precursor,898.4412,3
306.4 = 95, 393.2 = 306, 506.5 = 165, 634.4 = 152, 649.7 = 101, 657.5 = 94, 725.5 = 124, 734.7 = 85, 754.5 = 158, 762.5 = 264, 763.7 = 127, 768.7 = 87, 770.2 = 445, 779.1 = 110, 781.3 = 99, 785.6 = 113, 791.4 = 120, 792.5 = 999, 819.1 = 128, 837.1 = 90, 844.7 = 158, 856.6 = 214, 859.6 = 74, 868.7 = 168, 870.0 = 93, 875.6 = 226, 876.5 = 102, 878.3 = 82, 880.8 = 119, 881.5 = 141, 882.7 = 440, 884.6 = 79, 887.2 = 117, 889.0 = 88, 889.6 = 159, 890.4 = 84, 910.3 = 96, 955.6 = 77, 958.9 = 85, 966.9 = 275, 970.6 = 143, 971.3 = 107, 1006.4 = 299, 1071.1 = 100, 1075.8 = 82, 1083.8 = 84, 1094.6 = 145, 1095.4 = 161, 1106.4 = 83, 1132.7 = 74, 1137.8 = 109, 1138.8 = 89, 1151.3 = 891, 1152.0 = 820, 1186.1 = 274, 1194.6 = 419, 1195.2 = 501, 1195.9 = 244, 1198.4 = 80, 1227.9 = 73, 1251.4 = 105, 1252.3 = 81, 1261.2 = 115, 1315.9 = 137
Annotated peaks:
m/z 306.4: y2
m/z 393.2: y3
m/z 506.5: y4
m/z 634.4: y5
m/z 649.7: b11(2+)
m/z 657.5: b6
m/z 762.5: y6
m/z 770.2: b14-H2O(2+)
m/z 779.1: b14(2+)
m/z 785.6: b7
m/z 844.7: b15(2+)
m/z 875.6: y7
m/z 876.5: y7+i
m/z 910.3: b16(2+)
m/z 1006.4: y8
m/z 1075.8: y18(2+)
m/z 1094.6: b19(2+)
m/z 1132.7: y19(2+)
m/z 1137.8: y9
m/z 1138.8: y9+i
m/z 1151.3: b20(2+)
m/z 1194.6: b21(2+)
m/z 1198.4: y20(2+)
Sequences that fit: {"NLAMNLQQQQQSTAMMLQQLSMR": 0.99}
Intensity explained: 39%
Cleavages seen: 14 of 22
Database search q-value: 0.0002
Protein match: Uncharacterized protein (BAE27_05780, A0A1E7YNI3)
Position in protein: 46-68
Organism: Acidithiobacillus caldus
Precursor neutral mass: 2692.302 Da
Order not fixed by the main ion series: N1-A3, S12-A14, M22-R23

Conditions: Organism: Acidithiobacillus caldus. Reference proteome of the acidophilic sulfur-oxidising bacterium Acidithiobacillus caldus grown axenically in continuous culture, part of a biomining project studying planktonic and biofilm cells of single and mixed acidophile cultures on chalcopyrite. Sample details: strain: DSM 8584; genome: GCF_000175575.2; setting: axenic continuous culture, 38 °C; medium: Mackintosh basal salt medium with 5 mM potassium tetrathionate, pH 2.0. Proteolysis: trypsin. These are CID spectra acquired on LTQ Orbitrap Elite. Fragment masses are of low resolution, good to about 0.5 m/z.